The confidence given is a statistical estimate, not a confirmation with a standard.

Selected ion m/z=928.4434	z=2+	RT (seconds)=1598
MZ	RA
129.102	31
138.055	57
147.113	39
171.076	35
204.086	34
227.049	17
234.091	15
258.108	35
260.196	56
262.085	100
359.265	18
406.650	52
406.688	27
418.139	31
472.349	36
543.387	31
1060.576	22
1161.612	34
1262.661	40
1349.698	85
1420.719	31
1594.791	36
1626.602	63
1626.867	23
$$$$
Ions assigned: y1-H2O = 129.102 | y1 = 147.113 | a2 = 234.091 | y2 = 260.196 | b2 = 262.085 | y3 = 359.265 | b4-H2O = 418.139 | y4 = 472.349 | y5 = 543.387 | y9 = 1060.576 | y10 = 1161.612 | y11 = 1262.661 | y12 = 1349.698 | y13 = 1420.719 | y15 = 1594.791
Peptide: TC[+57.0215]SSASTTEDC[+57.0215]IALVLK (99%)
Modifications: carbamidomethylation on C2 and carbamidomethylation on C11; Formula: C75H130N20O30S2; Mass error: +1.0 ppm; Backbone bonds with an ion: 11 of 16; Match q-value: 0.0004; Source protein: Lactotransferrin (LTF, P02788); Protein's organism: Homo sapiens; Neutral mass: 1854.872 Da; Cleavage: one end was not made by the enzyme; Residues whose order the peaks leave open: T1-C2, E9-I12

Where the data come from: The biological source of the sample is Homo sapiens. Sample details: material: neutrophil extracellular trap proteins (nuclease-released); treatment: PMA (phorbol 12-myristate 13-acetate); dose: 50 nM; time: 4 h stimulation; medium: RPMI 1640 with 2% human AB serum. Proteins were digested with trypsin. The spectra were recorded on Q Exactive.